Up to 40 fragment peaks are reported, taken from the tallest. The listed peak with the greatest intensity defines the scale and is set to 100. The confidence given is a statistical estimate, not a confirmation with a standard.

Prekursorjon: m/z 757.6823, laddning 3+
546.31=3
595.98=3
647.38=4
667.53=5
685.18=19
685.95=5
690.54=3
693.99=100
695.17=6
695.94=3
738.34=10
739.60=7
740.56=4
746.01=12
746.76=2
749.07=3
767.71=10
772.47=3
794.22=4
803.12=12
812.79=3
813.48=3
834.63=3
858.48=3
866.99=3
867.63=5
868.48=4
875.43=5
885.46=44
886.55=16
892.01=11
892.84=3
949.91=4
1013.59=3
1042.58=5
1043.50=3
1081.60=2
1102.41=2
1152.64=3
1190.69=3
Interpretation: IDFYQAFPVADENNTNEQR (confidence 99%)
Calculated mass: 2270.0240 Da
Precursor mass error: +0.5 ppm
Share of listed intensity explained: 69%
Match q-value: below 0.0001
Measured neutral mass: 2270.025 Da
Residues whose order the peaks leave open: I1-Y4, P8-V9, D11-E12, N16-R19
Interpreted peaks:
693.99 y12^2+
885.46 b7
685.18 y12-18^2+ or y12-17^2+
886.55 b7 13C
803.12 y14^2+
738.34 b6
767.71 y13^2+
875.43 y7
647.38 y5
595.98 y10^2+
546.31 y4
866.99 y15^2+
1190.69 y10
1152.64 b10
1081.60 b9

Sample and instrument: Organisms in this study: Bathymodiolus thermophilus and Bathymodiolus azoricus. The digest was prepared with trypsin. MS2 resolution: low (0.5 m/z tolerance).